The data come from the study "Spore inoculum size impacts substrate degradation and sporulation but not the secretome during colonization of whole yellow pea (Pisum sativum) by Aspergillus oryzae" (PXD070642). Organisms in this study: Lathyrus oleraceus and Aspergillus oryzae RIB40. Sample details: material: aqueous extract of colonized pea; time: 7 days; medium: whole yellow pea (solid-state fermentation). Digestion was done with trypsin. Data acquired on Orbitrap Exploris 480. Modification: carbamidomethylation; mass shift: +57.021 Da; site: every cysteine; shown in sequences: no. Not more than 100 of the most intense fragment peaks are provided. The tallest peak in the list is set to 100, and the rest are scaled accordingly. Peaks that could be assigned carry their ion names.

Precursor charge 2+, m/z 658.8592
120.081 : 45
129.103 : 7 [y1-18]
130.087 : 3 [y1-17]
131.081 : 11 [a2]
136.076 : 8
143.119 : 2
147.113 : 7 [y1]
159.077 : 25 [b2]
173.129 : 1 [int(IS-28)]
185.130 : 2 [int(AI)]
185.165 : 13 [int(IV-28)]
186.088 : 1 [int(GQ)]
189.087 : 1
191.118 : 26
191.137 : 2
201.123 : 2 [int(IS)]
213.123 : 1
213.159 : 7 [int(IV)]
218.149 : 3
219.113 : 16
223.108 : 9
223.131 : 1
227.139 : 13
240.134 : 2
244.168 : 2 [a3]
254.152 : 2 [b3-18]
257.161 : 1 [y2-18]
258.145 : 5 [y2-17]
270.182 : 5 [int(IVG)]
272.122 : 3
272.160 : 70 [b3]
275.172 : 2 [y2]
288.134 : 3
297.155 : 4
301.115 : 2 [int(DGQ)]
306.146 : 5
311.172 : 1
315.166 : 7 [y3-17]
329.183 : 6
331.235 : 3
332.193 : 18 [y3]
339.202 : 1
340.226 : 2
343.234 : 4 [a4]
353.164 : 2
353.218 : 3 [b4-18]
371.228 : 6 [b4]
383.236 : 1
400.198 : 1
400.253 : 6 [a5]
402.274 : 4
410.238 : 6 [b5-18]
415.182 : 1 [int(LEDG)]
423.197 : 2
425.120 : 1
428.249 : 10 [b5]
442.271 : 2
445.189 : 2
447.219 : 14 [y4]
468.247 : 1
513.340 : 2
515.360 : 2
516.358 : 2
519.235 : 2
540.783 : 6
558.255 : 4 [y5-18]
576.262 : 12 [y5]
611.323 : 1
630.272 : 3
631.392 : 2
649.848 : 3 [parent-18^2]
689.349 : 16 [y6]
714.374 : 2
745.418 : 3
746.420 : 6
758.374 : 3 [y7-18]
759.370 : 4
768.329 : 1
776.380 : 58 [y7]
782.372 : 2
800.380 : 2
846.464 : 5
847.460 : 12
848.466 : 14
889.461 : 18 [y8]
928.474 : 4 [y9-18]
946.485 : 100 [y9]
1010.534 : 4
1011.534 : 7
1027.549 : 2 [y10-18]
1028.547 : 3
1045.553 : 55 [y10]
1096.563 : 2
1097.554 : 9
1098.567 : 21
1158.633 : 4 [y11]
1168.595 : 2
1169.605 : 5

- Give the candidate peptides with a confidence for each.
  1. SAIVGISLEDGQK (near certain)

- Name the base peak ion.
  At m/z 946.485: y9, corresponding to the last 9 residues (GISLEDGQK), charge 1+.

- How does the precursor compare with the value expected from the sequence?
  Using the theoretical m/z of 658.8564, one obtains an error of +4.2 ppm.

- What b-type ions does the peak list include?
  b2, b3, b4 and b5.

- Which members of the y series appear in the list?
  y1, y2, y3, y4, y5, y6, y7, y8, y9, y10 and y11.